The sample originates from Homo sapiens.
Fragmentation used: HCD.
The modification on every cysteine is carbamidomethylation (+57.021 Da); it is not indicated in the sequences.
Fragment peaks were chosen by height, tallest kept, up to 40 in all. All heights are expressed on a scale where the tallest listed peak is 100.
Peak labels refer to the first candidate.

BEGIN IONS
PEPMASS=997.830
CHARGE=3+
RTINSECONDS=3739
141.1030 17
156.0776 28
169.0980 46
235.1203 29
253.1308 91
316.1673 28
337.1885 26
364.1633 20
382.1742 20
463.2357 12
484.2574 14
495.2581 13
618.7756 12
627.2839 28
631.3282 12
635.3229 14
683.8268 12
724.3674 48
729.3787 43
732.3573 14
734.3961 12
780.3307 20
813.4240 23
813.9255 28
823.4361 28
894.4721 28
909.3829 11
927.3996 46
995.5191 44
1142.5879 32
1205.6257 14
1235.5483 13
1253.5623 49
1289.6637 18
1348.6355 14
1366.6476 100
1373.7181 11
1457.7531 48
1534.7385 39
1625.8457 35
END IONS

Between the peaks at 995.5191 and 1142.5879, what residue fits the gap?
The peaks are 147.0688 apart, matching phenylalanine (F) with residue mass 147.0684.

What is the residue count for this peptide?
29 amino acid residues.

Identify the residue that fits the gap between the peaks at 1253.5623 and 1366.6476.
The separation is 113.0853, consistent with leucine or isoleucine (L/I) at residue mass 113.0841.

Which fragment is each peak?
y1 +H = 156.08, y2 +P = 253.13, y3 +E = 382.17, y4 +L = 495.26, y6 +TQ = 724.37, y7 +V = 823.44, y8 +A = 894.47, y9 +T = 995.52, y10 +F = 1142.59, y11 +F = 1289.66, y13 +PA = 1457.75, y13 2+ = 729.38, y15 +PA = 1625.85, y15 2+ = 813.42, b8 = 780.33, b9 +F = 927.40, b13 = 1253.56, b13 2+ = 627.28, b14 +L = 1366.65, b14 2+ = 683.83, b15 2+ +P = 732.36, b16 +A = 1534.74, y2-H2O = 235.12, y3-H2O = 364.16, b9-H2O = 909.38, b13-H2O = 1235.55, b13-NH3 2+ = 618.78, b14-H2O = 1348.64, internal-PA-CO = 141.10, internal-PA = 169.10, internal-PAF = 316.17, internal-PAPA = 337.19, internal-PAFF = 463.24, internal-PAPAF = 484.26, internal-PAPAFF = 631.33, internal-PAFFTA = 635.32, y15 2+ isotope = 813.93

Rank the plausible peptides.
{"EENGAAAHFPSAALPAPAFFTAVTQLEPH": 0.99}

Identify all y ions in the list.
y1, y2, y3, y4, y6, y7, y8, y9, y10, y11, y13 and y15.

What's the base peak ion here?
The ion b14 gives the peak at m/z 1366.6476; it corresponds to the first 14 residues (EENGAAAHFPSAAL), charge 1+.

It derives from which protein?
Nuclear receptor subfamily 2 group E member 1 (NR2E1, Q9Y466), residues 112 to 140.